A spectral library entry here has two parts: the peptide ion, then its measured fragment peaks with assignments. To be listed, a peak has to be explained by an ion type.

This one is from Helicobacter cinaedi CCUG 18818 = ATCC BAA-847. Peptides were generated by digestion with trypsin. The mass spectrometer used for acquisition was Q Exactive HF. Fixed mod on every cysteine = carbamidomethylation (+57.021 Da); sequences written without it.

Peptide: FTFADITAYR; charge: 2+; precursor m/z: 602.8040
> 120.081	100 [immonium F]
> 136.076	3 [immonium Y]
> 158.094	4 [y(1)-NH3]
> 175.119	13 [y(1)]
> 187.070	2 [int. AD]
> 191.118	11 [int. FA-CO]
> 219.113	7 [int. FA]
> 221.128	49 [a(2)]
> 231.113	22 [b(2)-H2O]
> 249.123	19 [b(2)]
> 321.157	7 [y(2)-NH3]
> 334.139	9 [int. FAD]
> 338.183	4 [y(2)]
> 368.193	9 [a(3)]
> 378.181	9 [b(3)-H2O]
> 392.192	3 [y(3)-NH3]
> 409.218	5 [y(3)]
> 435.187	3 [int. TFAD]
> 493.244	4 [y(4)-NH3]
> 510.267	26 [y(4)]
> 623.351	44 [y(5)]
> 721.346	2 [y(6)-NH3]
> 738.378	51 [y(6)]
> 809.415	55 [y(7)]
> 956.484	70 [y(8)]
> 1039.518	2 [y(9)-H2O]
> 1057.532	11 [y(9)]
P(correct): 0.99

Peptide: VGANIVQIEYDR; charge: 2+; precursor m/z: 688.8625
> 129.066	7 [int. GA]
> 129.103	7 [a(2)]
> 136.076	5 [immonium Y]
> 157.097	16 [b(2)]
> 158.091	4 [y(1)-NH3]
> 175.119	29 [y(1)]
> 186.087	9 [int. AN]
> 200.139	11 [a(3)]
> 214.155	14 [int. QI-CO]
> 215.139	3 [int. IE-CO]
> 228.134	19 [b(3)]
> 242.149	4 [int. QI]
> 243.109	15 [int. GAN]
> 243.135	4 [int. IE]
> 299.171	4 [int. ANI]
> 325.150	5 [b(4)-NH3]
> 327.203	4 [int. NIV]
> 341.219	3 [int. IVQ]
> 342.178	16 [b(4)]
> 356.190	8 [int. GANI]
> 427.267	11 [a(5)]
> 438.234	11 [b(5)-NH3]
> 453.210	14 [y(3)]
> 455.262	12 [b(5)]
> 582.251	16 [y(4)]
> 664.379	22 [b(7)-H2O]
> 695.336	25 [y(5)]
> 805.379	9 [y(6)-H2O]
> 806.372	15 [y(6)-NH3]
> 823.394	49 [y(6)]
> 922.463	100 [y(7)]
> 1035.548	16 [y(8)]
> 1149.590	12 [y(9)]
> 1220.623	4 [y(10)]
> 1277.644	10 [y(11)]
P(correct): 0.99